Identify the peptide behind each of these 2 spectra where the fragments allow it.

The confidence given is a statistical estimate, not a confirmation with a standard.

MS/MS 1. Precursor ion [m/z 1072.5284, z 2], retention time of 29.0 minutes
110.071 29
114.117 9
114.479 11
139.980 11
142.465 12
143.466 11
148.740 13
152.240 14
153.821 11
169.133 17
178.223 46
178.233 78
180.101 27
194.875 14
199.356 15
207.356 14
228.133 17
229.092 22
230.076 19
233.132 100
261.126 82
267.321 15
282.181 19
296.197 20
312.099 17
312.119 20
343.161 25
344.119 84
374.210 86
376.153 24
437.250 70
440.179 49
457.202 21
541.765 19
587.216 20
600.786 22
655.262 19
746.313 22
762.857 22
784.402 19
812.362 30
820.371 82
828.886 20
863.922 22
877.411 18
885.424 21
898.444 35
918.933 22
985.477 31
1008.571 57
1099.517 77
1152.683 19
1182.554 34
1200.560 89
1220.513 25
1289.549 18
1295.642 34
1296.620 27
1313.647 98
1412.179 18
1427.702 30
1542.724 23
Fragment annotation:
m/z 1008.571: y(8)
m/z 261.126: b(2) +YP
m/z 233.132: a(2)
m/z 110.071: imm(H)
Hits:
#1 YPC[Carbamidomethyl]DKN[Deamidated]M[Oxidation]PLQHLLEQIK [0.15]
#2 DNNLLGTPGESTEEELLRR picked at isotope +1 [0.10]

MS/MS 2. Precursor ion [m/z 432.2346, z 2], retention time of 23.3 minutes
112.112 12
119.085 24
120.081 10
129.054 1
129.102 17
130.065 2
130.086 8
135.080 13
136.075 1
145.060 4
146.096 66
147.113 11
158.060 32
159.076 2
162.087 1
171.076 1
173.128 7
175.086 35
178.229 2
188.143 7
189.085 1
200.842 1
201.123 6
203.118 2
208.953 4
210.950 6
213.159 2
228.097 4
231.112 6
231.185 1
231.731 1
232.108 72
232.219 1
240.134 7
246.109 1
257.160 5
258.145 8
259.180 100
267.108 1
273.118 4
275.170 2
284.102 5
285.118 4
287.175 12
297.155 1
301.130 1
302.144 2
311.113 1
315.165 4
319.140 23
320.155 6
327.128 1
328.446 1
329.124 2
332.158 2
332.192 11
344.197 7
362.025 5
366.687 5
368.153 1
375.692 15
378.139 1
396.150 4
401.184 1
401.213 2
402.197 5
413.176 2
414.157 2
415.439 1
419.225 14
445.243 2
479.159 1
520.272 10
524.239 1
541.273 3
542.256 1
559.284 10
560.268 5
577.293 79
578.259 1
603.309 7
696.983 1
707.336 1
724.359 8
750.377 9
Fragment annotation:
m/z 147.113: y(1) +K
m/z 275.170: y(2) +Q
m/z 332.192: y(3) +G
m/z 419.225: y(4) +S
m/z 520.272: y(5) +T
m/z 577.293: y(6) +G
m/z 724.359: y(7) +F
m/z 287.175: b(2) +[Delta:H(2)C(2)]-LF
m/z 344.197: b(3) +G
m/z 445.243: b(4) +T
m/z 129.102: y(1)-18
m/z 130.086: y(1)-17
m/z 257.160: y(2)-18
m/z 258.145: y(2)-17
m/z 315.165: y(3)-17
m/z 401.213: y(4)-18
m/z 402.197: y(4)-17
m/z 559.284: y(6)-18
m/z 560.268: y(6)-17
m/z 707.336: y(7)-17
m/z 112.112: a(1)
m/z 259.180: a(2)
m/z 145.060: internal-SG
m/z 159.076: internal-GT
m/z 171.076: internal-TS-18
m/z 189.085: internal-TS
m/z 228.097: internal-GTS-18
m/z 246.109: internal-GTS
m/z 273.118: internal-SGQ
m/z 120.081: imm(F)
Hits:
#1 [Delta:H(2)C(2)]-LFGTSGQK [0.85]
Monoisotopic mass: 862.4549 Da; Mass error: -0.3 ppm; Protein match: Epidermal growth factor receptor (EGFR, P00533)

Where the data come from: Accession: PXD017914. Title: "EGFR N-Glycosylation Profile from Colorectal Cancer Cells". The origin of the sample is Homo sapiens. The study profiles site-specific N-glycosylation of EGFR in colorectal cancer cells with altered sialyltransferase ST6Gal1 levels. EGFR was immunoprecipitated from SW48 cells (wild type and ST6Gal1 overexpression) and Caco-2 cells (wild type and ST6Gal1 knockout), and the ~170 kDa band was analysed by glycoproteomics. The sample: material: EGFR immunoprecipitate from colorectal cancer cells (in-gel digest); extract: EGFR immunoprecipitation, ~170 kDa gel band. Proteins were cut into peptides with trypsin. Which instrument and fragmentation? Orbitrap Fusion and HCD.